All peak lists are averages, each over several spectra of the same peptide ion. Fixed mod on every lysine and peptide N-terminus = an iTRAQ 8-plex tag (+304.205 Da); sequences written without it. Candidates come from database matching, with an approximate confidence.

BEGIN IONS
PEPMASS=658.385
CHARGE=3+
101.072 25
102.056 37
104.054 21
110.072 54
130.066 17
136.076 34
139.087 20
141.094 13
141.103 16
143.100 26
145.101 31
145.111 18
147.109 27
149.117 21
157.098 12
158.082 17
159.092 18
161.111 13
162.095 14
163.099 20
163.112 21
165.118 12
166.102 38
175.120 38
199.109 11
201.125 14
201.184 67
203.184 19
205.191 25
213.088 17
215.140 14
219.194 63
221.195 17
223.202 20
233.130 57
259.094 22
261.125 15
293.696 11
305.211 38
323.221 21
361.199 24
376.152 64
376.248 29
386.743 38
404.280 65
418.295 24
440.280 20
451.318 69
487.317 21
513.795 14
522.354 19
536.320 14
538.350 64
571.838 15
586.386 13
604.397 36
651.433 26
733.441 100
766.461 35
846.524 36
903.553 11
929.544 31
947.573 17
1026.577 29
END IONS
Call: VTVELTPYDLSK [99%]
Elemental formula: C76[13C]14H149N19[15N]2O27
Intensity explained: 39%
Source protein: Translation initiation factor IF-1 (infA, P69222)
Location: 53-64
Taxon: Escherichia coli
Order not shown by the fragments: T2-V3, P7-Y8
Explained peaks: E immonium = 102.056 | Y immonium = 136.076 | intact tag = 305.211 | int. PYD = 376.152 | b1 = 404.280 | y1 = 451.318 | b2-H2O = 487.317 | y6 2+ = 513.795 | y2 = 538.350 | b3-H2O = 586.386 | b3 = 604.397 | y3 = 651.433 | b4 = 733.441 | y4 = 766.461 | b5 = 846.524 | b6 = 947.573 | y6 = 1026.577

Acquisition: Sampled organism(s): Escherichia coli. Ion dissociation was performed by HCD.